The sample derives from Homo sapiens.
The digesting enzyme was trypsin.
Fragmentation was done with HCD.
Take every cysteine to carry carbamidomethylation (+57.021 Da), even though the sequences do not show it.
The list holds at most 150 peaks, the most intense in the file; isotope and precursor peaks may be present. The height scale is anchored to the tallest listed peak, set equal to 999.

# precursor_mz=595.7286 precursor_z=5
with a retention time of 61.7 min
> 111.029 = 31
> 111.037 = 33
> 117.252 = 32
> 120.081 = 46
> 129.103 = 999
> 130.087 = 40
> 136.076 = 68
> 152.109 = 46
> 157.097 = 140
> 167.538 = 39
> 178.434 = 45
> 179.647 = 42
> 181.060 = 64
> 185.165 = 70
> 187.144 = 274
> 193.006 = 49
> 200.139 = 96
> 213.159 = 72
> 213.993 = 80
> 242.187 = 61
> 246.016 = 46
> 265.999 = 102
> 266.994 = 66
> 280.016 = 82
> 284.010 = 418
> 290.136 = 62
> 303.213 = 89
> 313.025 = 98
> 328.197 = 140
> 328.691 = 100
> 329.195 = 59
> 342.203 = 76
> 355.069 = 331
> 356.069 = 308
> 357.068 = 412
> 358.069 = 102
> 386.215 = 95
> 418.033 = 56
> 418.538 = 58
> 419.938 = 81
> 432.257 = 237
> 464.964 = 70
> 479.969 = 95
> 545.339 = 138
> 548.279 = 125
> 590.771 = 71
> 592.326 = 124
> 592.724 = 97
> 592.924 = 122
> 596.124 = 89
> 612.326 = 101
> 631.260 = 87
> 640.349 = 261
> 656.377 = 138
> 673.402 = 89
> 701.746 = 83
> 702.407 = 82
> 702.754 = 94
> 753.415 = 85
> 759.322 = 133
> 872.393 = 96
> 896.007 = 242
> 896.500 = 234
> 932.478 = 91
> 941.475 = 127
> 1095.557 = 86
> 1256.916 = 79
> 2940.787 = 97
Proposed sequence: KDEEEQILAKIVELLKYSGDQLERK (confidence 90%)
Mods: none; Calculated monoisotopic mass: 2973.6023 Da; Protein: Apoptosis facilitator Bcl-2-like protein 14 (BCL2L14, Q9BZR8); Precursor neutral mass: 2973.607 Da; Order not shown by the fragments: K1-E5, L8-K10, I11-L15, S18-D20, R24-K25
Peak annotations:
303.213,y2+
152.109,y2++
432.257,y3+
545.339,y4+
673.402,y5+
932.478,y8+
1095.557,y9+
548.279,y9++
612.326,y10++
896.007,y15++
701.746,y18+++
631.260,b5+
759.322,b6+
872.393,b7+
129.103,y1-H2O+
130.087,y1-NH3+
656.377,y5-NH3+
328.197,y5-H2O++
328.691,y5-NH3++
640.349,b11-H2O++
592.326,prec-NH3^5
342.203,int. IVE
136.076,imm(Y)
329.195,y5-NH3++ isotope